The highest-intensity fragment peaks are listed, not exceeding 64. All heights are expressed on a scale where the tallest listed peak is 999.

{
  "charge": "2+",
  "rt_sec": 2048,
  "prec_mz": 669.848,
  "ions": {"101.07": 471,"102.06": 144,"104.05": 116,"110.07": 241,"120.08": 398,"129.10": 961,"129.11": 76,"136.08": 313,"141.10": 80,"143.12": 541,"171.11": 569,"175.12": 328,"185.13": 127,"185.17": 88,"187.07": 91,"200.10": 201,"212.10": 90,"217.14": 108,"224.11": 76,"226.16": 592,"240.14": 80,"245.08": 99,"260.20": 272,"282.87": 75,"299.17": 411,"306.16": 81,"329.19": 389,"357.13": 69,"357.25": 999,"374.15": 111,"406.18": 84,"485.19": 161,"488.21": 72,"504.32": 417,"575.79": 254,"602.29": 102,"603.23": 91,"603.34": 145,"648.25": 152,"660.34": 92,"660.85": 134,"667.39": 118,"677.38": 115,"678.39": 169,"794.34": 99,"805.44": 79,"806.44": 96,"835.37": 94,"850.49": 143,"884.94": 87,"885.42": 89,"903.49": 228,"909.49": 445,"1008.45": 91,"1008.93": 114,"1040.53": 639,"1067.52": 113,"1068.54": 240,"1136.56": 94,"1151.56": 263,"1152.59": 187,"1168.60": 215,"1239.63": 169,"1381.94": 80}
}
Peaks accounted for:
y2+	260.20
y3+	357.25
y4+	504.32
y5+	667.39
y7+	909.49
y8+	1040.53
y9+	1168.60
y10+	1239.63
b2+	171.11
b3+	299.17
b7+	835.37
y9-NH3+	1151.56
a2+	143.12
precursor-H2O++	660.85
internal AQ	200.10
internal PK	226.16
internal QMN	374.15
internal NQY	406.18
Imm-Q	101.07
Imm-M	104.05
Imm-F	120.08
Imm-Y	136.08
Top candidate: VAQMNQYFPKL, 99%
Mods: none | Formula: C62H95N15O16S | Bond coverage: 8 of 10 | From protein: Quinone-modifying oxidoreductase subunit QmoA (SAMN02745219_03059, A0A1M6L541) | Observed mass: 1337.681 Da | Peptide ends: one end was not made by the enzyme | Stretches of unproven order: N5-Q6, K10-L11

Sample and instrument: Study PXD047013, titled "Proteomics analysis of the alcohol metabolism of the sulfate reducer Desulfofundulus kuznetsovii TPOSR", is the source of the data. Biological source: Desulfofundulus sp. TPOSR. The study asks which enzymes a newly isolated thermophilic sulfate reducer uses to oxidise methanol, since its methyl transferase operon is incomplete. Cells were grown with sulfate and methanol, ethanol or lactate as electron donor, in medium with or without cobalt and vitamin B12, and whole-cell proteomes were compared by label-free quantification. The sample: strain: TPOSR (DSM 110707); genome: GCF_011393055.1; material: cells; treatment: lactate (20 mM) as electron donor; time: mid-exponential phase. Cleavage enzyme: trypsin. Acquired on Orbitrap Exploris 480 with HCD.